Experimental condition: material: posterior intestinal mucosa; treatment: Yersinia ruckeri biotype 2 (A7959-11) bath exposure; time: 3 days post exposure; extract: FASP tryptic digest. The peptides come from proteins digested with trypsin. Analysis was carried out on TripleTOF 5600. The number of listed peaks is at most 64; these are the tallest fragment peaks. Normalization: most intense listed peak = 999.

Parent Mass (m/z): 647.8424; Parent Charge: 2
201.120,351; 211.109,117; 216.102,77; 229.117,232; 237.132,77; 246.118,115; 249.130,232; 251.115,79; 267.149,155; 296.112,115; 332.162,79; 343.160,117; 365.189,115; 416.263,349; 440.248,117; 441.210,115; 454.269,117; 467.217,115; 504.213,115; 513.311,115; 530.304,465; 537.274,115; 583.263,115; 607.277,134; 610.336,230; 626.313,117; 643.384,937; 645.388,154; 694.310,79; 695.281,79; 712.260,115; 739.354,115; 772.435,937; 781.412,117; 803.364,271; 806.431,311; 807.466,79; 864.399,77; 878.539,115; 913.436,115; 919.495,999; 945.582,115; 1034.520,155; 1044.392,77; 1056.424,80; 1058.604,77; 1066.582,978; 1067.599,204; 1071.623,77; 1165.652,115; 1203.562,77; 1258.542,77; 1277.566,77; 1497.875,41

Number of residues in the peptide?
11 residues in total.

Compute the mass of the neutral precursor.
1293.670 Da, which is the difference m/z − 1.00728 multiplied by 2.

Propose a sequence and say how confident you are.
{"EVFFELNGALR": "very high"}

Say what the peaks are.
201.120 → a2+
211.109 → b2-H2O+
229.117 → b2+
416.263 → y4+
530.304 → y5+
537.274 → internal-FFEL
643.384 → y6+
772.435 → y7+
919.495 → y8+
1066.582 → y9+
1165.652 → y10+

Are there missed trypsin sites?
It has none.